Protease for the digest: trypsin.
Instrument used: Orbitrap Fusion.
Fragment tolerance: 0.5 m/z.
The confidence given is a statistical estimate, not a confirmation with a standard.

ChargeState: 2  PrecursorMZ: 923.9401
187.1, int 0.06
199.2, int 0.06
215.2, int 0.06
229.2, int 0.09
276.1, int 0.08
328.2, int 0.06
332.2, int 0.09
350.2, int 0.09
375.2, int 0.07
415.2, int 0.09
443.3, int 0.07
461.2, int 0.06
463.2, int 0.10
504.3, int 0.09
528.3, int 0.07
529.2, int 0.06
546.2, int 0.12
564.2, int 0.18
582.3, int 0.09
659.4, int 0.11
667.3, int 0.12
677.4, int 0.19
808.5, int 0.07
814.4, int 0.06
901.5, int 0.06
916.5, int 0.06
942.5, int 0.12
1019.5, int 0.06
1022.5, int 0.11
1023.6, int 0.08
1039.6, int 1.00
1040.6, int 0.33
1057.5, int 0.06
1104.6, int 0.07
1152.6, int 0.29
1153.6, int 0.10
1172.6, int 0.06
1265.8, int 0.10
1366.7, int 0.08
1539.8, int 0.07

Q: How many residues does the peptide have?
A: A total of 16 residues.

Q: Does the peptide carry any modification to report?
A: No, none to report.

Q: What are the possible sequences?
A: DFSMTIIPGAFYENNK
Probability: 0.99

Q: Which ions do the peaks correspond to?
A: b3-H2O = 332.2, b3 = 350.2, y3 = 375.2, b4-H2O = 463.2, y4 = 504.3, b5-H2O = 564.2, b5 = 582.3, y5 = 667.3, b6-H2O = 677.4, b7 = 808.5, y6 = 814.4, y8 = 942.5, y9-NH3 = 1022.5, y9-NH3 isotope = 1023.6, y9 = 1039.6, y9 isotope = 1040.6, y10 = 1152.6, y10 isotope = 1153.6, y11 = 1265.8, y12 = 1366.7

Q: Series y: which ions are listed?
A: y3, y4, y5, y6, y8, y9, y10, y11 and y12.

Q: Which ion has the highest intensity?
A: Assignment for m/z 1039.6: y9, i.e. the last 9 residues (PGAFYENNK), charge 1+.

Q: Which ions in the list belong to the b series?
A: b3, b5 and b7.